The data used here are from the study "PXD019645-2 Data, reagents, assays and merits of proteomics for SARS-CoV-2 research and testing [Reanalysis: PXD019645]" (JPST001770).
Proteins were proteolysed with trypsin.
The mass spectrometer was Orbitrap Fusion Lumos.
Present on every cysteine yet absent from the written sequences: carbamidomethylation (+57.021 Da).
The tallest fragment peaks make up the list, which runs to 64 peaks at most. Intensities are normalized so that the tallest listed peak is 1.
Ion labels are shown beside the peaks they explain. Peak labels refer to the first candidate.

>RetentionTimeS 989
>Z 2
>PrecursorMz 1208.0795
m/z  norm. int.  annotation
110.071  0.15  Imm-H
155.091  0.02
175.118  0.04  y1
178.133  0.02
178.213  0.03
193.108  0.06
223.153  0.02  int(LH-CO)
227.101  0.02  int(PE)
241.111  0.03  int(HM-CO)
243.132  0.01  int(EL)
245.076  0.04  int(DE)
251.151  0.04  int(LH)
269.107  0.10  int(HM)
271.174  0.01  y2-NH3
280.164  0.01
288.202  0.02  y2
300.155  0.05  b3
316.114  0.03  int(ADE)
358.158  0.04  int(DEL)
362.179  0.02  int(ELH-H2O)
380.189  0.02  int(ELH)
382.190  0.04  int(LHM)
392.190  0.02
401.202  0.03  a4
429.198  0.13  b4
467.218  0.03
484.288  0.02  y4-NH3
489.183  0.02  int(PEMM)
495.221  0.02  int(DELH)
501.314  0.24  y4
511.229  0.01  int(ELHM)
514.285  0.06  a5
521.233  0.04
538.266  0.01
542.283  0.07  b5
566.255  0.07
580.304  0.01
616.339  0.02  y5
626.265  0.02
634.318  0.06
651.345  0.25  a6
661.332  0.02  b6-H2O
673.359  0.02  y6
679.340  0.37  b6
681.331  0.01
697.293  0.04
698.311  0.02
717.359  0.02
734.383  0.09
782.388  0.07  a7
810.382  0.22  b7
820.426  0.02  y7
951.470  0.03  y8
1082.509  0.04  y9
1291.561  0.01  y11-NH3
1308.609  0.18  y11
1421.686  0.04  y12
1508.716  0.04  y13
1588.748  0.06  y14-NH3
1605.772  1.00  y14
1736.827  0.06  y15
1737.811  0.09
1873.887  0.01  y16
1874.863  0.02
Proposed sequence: LADELHMPSLPEMMFGDNVLR
ID confidence: almost certain, 99%
Formula: C105H167N27O32S3; Theoretical neutral mass: 2414.1433 Da; Error: +0.5 ppm; Share of listed intensity explained: 85%; Cleavages seen: 16 of 20